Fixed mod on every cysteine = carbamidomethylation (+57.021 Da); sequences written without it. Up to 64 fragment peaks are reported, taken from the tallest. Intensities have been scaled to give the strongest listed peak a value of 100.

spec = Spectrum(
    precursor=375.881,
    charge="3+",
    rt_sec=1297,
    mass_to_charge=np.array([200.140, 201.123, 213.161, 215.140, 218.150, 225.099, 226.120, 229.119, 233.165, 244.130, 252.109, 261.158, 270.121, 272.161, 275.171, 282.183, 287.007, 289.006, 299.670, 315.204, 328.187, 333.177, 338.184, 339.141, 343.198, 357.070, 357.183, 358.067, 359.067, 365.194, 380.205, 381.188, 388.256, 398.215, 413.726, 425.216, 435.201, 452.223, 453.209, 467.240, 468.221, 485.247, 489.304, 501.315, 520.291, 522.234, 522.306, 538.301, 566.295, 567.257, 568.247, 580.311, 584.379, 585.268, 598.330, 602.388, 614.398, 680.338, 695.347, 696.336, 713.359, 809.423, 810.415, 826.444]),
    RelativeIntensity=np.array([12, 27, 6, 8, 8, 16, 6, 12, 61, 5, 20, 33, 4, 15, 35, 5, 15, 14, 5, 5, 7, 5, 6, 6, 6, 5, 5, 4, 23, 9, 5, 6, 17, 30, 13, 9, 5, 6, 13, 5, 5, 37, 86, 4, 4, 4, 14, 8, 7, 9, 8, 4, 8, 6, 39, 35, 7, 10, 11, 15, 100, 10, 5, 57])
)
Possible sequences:
- LSVIDLSHNK, 0.99
PTMs: none
Calculated monoisotopic mass: 1124.6190 Da
From protein: Carboxypeptidase N subunit 2 (LOC113517648, A0A6J1WYQ5)
Position in protein: 358-367
Taxon: Galleria mellonella
Measured neutral mass: 1124.621 Da
Matched peaks: 261.158: y2, 398.215: y3, 485.247: y4, 598.330: y5, 299.670: y5++, 713.359: y6, 357.183: y6++, 826.444: y7, 413.726: y7++, 338.184: y9+++, 201.123: b2, 244.130: y2-NH3, 380.205: y3-H2O, 381.188: y3-NH3, 467.240: y4-H2O, 468.221: y4-NH3, 695.347: y6-H2O, 696.336: y6-NH3, 809.423: y7-NH3, 282.183: b3-H2O, 213.161: internal VI, 225.099: internal SH, 229.119: internal ID, 252.109: internal HN, 328.187: internal VID, 339.141: internal SHN, 452.223: internal LSHN, 453.209: internal DLSH

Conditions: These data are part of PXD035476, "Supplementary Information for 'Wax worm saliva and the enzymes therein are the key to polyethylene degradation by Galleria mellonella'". The sample was prepared from Galleria mellonella. The study asks whether wax worm (Galleria mellonella larva) saliva and its enzymes oxidize and depolymerize polyethylene. Saliva proteins were profiled by shotgun proteomics, and fractions from size exclusion and ion exchange chromatography were analysed to narrow down candidate oxidases. The sample: material: saliva; time: larva; medium: beeswax. Protease: trypsin. Measured on Q Exactive HF.